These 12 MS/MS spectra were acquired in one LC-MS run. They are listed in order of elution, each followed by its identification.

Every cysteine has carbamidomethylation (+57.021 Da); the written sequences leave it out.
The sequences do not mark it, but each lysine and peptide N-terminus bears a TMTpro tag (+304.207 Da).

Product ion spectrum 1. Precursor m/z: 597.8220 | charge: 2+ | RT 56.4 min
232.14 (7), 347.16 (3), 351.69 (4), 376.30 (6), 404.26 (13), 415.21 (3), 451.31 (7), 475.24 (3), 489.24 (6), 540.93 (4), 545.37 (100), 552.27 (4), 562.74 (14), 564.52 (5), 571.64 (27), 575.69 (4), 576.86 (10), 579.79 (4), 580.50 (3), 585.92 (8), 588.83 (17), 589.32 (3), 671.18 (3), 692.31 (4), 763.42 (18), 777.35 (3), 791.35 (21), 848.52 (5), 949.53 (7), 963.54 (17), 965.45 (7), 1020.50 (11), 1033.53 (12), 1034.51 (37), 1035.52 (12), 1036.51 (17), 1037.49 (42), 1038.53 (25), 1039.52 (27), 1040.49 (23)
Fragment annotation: 791.35 y7, 404.26 b1, 692.31 b4, 763.42 b5, 949.53 b6, 1020.50 b7, 415.21 y3-NH3, 376.30 a1, 588.83 p-H2O²⁺
Top candidate: VCGAAWAR
How sure: fairly confident
Calculated monoisotopic mass: 1193.6300 Da
Neutral mass: 1193.629 Da
Residues whose order the peaks leave open: C2-A4

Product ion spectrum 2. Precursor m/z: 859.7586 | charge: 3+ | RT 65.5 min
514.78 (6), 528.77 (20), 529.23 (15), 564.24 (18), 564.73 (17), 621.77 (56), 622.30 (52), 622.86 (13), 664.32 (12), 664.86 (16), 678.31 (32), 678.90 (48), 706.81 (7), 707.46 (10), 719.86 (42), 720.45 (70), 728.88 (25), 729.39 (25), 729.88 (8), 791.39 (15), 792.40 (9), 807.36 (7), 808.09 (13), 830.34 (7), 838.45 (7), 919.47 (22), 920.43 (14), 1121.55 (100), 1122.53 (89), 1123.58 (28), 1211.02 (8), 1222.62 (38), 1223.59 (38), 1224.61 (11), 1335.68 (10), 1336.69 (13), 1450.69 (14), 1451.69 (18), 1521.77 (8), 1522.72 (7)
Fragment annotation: 838.45 y7, 1121.55 y10, 1222.62 y11, 1335.68 y12, 1450.69 y13, 1521.77 y14, 830.34 y15²⁺, 791.39 b4, 919.47 b5, 528.77 b6²⁺, 564.24 b7²⁺, 621.77 b8²⁺, 678.31 b9²⁺, 728.88 b10²⁺, 719.86 b10-H2O²⁺, 792.40 b4+i, 920.43 b5+i, 1122.53 y10+i, 1522.72 y14+i
Top candidate: WNGEQHADITPGEYTQLTGR
How sure: fairly confident
Calculated monoisotopic mass: 2576.2580 Da
Neutral mass: 2576.254 Da
Residues whose order the peaks leave open: W1-E4, P11-E13, Y14-R20

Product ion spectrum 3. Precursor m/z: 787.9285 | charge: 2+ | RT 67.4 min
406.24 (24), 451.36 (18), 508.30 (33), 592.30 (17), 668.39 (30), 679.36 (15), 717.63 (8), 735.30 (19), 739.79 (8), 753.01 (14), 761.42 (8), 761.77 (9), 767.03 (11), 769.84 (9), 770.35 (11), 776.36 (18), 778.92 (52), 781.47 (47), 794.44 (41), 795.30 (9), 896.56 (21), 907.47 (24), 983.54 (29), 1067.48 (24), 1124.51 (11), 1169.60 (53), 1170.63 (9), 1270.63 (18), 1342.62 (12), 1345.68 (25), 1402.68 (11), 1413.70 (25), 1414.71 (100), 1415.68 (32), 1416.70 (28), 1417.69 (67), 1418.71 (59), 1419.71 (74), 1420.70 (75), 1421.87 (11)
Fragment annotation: 451.36 y1, 508.30 y2, 668.39 y3, 781.47 y4, 896.56 y5, 983.54 y6, 1169.60 y7, 406.24 b1, 592.30 b2, 679.36 b3, 794.44 b4, 907.47 b5, 1067.48 b6, 1124.51 b7, 776.36 b4-H2O, 778.92 p-H2O²⁺, 795.30 b4+i, 1170.63 y7+i
Top candidate: TWSDLCGK
How sure: confident
Calculated monoisotopic mass: 1573.8420 Da
Neutral mass: 1573.842 Da
Residues whose order the peaks leave open: none

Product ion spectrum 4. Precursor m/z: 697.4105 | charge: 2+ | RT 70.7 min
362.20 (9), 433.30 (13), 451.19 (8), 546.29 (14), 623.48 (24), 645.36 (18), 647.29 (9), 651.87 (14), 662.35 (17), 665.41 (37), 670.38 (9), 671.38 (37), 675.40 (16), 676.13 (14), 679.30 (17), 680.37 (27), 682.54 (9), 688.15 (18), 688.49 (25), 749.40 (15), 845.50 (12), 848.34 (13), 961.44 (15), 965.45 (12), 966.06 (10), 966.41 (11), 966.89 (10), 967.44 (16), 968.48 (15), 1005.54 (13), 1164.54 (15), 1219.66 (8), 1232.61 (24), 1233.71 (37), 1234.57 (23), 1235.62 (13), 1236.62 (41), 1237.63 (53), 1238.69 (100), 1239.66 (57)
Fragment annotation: 749.40 y6, 848.34 y7, 961.44 y8, 362.20 b1, 433.30 b2, 546.29 b3, 645.36 b4, 845.50 b6, 1005.54 b7, 1219.66 b9, 688.49 p-H2O²⁺
Top candidate: GALVTVCLTR
How sure: fairly confident
Calculated monoisotopic mass: 1392.8084 Da
Neutral mass: 1392.806 Da
Residues whose order the peaks leave open: T5-V6, L8-T9

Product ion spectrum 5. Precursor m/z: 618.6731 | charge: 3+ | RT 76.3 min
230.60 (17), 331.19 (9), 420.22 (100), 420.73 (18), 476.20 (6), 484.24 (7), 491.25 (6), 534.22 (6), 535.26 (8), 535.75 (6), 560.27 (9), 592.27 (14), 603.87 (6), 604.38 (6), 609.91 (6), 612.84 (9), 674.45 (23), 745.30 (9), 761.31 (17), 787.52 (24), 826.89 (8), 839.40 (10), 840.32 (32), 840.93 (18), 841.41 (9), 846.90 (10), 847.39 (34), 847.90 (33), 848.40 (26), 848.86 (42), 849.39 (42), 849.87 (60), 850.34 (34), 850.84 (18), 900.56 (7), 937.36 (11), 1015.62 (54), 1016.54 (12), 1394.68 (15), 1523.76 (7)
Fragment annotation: 331.19 y2, 230.60 y3²⁺, 839.40 y6, 420.22 y6²⁺, 534.22 y8²⁺, 560.27 b3, 674.45 b5, 787.52 b6, 900.56 b7, 1015.62 b8, 1394.68 b11, 1523.76 b12, 840.32 b13²⁺, 937.36 y7-NH3, 612.84 p-H2O³⁺, 1016.54 b8+i
Top candidate: AALGGLLDYTDERR
How sure: confident
Calculated monoisotopic mass: 1852.9968 Da
Neutral mass: 1852.997 Da
Residues whose order the peaks leave open: A1-L3, Y9-D11

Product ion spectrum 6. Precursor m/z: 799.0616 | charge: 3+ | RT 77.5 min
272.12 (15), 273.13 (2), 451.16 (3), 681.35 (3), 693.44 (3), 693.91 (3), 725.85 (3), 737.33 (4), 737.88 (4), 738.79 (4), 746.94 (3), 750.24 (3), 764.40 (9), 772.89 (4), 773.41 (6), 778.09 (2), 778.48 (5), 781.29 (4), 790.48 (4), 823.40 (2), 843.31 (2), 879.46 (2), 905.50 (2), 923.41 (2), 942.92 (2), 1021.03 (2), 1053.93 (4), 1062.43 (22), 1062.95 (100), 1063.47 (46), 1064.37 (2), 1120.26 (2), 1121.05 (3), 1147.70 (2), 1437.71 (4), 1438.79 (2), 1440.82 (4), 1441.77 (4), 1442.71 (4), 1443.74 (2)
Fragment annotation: 272.12 y2, 750.24 y6, 1063.47 b7, 737.33 b10²⁺, 772.89 b11²⁺, 1062.95 b16²⁺, 905.50 y8-NH3, 1064.37 b7+i
Top candidate: IGICVDTCHLATSFEDPR
How sure: fairly confident
Calculated monoisotopic mass: 2394.1633 Da
Neutral mass: 2394.163 Da
Residues whose order the peaks leave open: I1-T7, C8-L10, S13-D16, P17-R18

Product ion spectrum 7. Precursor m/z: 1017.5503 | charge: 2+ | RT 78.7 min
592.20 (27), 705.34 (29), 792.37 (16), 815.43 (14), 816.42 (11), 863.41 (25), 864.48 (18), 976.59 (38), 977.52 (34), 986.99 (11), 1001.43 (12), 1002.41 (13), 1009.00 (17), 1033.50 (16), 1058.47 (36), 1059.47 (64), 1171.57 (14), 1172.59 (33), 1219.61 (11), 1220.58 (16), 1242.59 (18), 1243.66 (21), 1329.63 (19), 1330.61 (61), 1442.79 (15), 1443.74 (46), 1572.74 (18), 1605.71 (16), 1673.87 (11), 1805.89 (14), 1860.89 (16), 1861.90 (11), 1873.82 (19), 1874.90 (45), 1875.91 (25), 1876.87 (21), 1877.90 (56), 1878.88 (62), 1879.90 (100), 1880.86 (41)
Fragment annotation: 815.43 y7, 1001.43 y8, 1058.47 y9, 1171.57 y10, 1242.59 y11, 1329.63 y12, 1442.79 y13, 592.20 b3, 705.34 b4, 792.37 b5, 863.41 b6, 976.59 b7, 1033.50 b8, 1219.61 b9, 1330.61 b10-NH3, 864.48 b6+i
Top candidate: GTELSALGWQQEAALR
How sure: fairly confident
Calculated monoisotopic mass: 2033.0866 Da
Neutral mass: 2033.086 Da
Residues whose order the peaks leave open: G1-E3, Q10-R16

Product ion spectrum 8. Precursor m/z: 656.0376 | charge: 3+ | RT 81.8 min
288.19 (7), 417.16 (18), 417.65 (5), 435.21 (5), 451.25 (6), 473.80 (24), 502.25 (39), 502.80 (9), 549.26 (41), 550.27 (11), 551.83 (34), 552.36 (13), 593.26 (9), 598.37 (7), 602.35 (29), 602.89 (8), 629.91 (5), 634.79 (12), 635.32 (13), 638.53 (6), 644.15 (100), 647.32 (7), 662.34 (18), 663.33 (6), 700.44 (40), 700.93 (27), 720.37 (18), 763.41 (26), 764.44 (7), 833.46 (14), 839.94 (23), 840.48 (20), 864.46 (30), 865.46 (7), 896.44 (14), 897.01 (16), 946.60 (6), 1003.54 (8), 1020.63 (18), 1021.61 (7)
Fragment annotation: 288.19 y2, 435.21 y3, 549.26 y4, 662.34 y5, 763.41 y6, 864.46 y7, 1020.63 y9, 720.37 b4, 833.46 b5, 946.60 b6, 1003.54 b7, 502.25 b7²⁺, 551.83 b8²⁺, 602.35 b9²⁺, 839.94 b13²⁺, 896.44 b14²⁺, 593.26 b9-H2O²⁺, 644.15 b10-H2O²⁺, 700.44 b11-H2O²⁺, 417.16 y3-H2O or b5²⁺, 550.27 y4+i, 663.33 y5+i, 764.44 y6+i, 865.46 y7+i, 1021.61 y9+i
Top candidate: GETQILGVTTLNM(+15.99)LR
How sure: confident
Calculated monoisotopic mass: 1965.0890 Da
Neutral mass: 1965.091 Da
Residues whose order the peaks leave open: G1-Q4

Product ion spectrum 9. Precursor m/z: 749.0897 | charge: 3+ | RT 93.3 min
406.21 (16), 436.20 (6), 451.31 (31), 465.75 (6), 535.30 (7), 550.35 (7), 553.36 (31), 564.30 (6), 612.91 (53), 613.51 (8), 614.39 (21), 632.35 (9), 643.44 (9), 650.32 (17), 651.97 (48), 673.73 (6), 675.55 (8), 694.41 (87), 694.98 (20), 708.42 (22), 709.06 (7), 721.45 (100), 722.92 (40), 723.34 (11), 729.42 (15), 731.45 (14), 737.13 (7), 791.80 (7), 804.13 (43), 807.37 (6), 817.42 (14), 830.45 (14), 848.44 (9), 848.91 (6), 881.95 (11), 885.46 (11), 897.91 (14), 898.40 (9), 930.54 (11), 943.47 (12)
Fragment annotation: 451.31 y1, 614.39 y2, 729.42 y3, 830.45 y4, 943.47 y5, 436.20 b1, 632.35 b3, 731.45 b4, 651.97 b10²⁺, 708.42 b11²⁺, 897.91 b14²⁺, 885.46 b6-NH3
Top candidate: MPVVGNGPFVLTDYK
How sure: confident
Calculated monoisotopic mass: 2244.2474 Da
Neutral mass: 2244.247 Da
Residues whose order the peaks leave open: P2-V3, G5-V10

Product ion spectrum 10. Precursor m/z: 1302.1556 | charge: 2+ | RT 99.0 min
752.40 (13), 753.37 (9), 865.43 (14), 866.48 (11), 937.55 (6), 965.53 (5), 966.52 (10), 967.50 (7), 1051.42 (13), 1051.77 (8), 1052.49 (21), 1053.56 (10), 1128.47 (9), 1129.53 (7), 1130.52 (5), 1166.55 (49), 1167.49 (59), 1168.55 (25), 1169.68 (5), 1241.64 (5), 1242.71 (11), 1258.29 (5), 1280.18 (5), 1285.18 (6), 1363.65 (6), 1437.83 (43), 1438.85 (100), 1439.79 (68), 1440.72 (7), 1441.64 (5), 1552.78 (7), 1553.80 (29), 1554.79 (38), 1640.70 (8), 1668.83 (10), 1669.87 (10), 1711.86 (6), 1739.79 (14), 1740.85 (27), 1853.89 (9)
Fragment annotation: 965.53 y9, 1128.47 y10, 1241.64 y11, 1437.83 y13, 1552.78 y14, 752.40 b4, 865.43 b5, 1051.42 b7, 1166.55 b8, 1129.53 y10+i
Top candidate: SCAEIADDPVLYASVLEFSGR
How sure: fairly confident
Calculated monoisotopic mass: 2602.2910 Da
Neutral mass: 2602.297 Da
Residues whose order the peaks leave open: S1-E4, A6-D7, P9-V10, A13-R21

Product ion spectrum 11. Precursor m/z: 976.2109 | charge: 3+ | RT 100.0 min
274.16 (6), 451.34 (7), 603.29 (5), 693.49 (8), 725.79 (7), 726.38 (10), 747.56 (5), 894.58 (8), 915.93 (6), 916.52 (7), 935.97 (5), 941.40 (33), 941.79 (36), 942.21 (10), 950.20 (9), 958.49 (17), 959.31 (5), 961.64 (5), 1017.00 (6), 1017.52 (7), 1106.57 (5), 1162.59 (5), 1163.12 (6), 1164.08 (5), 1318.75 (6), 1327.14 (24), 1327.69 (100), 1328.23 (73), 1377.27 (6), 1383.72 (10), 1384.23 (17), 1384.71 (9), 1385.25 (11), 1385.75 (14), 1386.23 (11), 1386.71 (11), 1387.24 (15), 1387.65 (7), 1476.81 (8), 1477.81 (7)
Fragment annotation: 274.16 y2, 894.58 y8, 726.38 y13²⁺, 1106.57 y21²⁺, 603.29 b3, 961.64 b7, 1476.81 b12, 1017.00 b17²⁺, 1327.69 b23²⁺, 1477.81 b12+i
Top candidate: NAIISASELASDLTGERPPVVLDVR
How sure: fairly confident
Calculated monoisotopic mass: 2925.6096 Da
Neutral mass: 2925.611 Da
Residues whose order the peaks leave open: N1-I3, S5-S7, E8-D12, L13-R17, P18-D23, V24-R25

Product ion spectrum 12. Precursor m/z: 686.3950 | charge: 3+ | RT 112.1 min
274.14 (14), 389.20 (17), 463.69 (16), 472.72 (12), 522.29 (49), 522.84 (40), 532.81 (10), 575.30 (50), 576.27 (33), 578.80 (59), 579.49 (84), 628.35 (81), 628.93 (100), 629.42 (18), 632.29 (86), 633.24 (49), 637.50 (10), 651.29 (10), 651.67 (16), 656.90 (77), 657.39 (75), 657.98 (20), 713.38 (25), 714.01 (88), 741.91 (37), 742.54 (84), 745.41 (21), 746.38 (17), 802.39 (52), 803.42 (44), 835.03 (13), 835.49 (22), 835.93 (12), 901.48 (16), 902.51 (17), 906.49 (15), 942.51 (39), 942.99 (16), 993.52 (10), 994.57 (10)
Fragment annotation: 274.14 y2, 389.20 y3, 575.30 y4, 632.29 y5, 745.41 y6, 802.39 y7, 901.48 y8, 522.29 b8²⁺, 578.80 b9²⁺, 628.35 b10²⁺, 656.90 b11²⁺, 713.38 b12²⁺, 741.91 b13²⁺, 835.03 b14²⁺, 942.51 b16²⁺
Top candidate: EAPGLTAVLVGLGWDVR
How sure: fairly confident
Calculated monoisotopic mass: 2056.1642 Da
Neutral mass: 2056.163 Da
Residues whose order the peaks leave open: E1-V8

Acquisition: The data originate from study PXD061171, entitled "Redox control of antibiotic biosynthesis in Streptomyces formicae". The specimen is from Streptomyces formicae. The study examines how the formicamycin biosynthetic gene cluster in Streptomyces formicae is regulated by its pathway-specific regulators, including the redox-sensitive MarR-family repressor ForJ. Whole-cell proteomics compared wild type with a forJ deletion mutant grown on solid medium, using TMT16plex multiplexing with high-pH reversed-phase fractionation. Conditions of this sample: material: whole-cell biomass; medium: SFM agar; time: 5 days growth. Proteolytic enzyme: trypsin. The instrument was Orbitrap Eclipse, and the fragmentation method was CID. The fragment scans are low resolution (about ±0.5 m/z).